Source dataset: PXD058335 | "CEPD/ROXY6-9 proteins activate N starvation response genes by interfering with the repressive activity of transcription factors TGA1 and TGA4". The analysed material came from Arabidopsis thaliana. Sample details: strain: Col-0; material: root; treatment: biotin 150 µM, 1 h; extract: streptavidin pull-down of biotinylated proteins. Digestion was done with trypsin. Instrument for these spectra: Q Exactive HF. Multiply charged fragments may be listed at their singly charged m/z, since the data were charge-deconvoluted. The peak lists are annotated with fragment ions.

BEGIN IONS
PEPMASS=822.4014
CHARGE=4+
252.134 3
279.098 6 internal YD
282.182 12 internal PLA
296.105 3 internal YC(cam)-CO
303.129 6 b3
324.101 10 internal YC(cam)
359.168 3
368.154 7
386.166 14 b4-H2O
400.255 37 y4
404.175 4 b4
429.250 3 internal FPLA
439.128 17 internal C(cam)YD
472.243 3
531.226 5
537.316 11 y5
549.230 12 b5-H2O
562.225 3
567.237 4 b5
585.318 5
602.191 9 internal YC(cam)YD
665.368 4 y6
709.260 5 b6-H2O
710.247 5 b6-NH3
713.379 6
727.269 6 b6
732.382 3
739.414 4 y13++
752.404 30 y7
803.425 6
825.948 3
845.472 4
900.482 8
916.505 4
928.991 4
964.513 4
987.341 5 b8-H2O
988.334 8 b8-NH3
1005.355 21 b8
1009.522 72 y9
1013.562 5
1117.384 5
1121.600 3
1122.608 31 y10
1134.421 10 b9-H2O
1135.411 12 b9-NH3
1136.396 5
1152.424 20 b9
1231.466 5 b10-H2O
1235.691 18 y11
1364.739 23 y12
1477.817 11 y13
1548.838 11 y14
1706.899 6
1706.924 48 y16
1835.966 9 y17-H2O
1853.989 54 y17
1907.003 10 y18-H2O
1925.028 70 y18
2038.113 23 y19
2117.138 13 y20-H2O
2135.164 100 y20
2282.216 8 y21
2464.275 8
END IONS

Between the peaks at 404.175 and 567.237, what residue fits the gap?
Gap of 163.062 observed, consistent with residue mass 163.063 for tyrosine (Y).

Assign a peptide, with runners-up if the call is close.
* SNTTYC(cam)YDFPLAFGTALELLWASQHPGVK | 0.99

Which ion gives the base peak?
The peak at m/z 2135.164 belongs to y20, i.e. the last 20 residues (PLAFGTALELLWASQHPGVK), charge 1+.

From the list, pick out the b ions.
b3, b4, b5, b6, b8 and b9.

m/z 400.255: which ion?
The identity of the m/z 400.255 peak is y4: the last 4 residues (PGVK), charge 1+.

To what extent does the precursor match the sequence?
Calculated m/z: 822.4024; error: -1.2 ppm.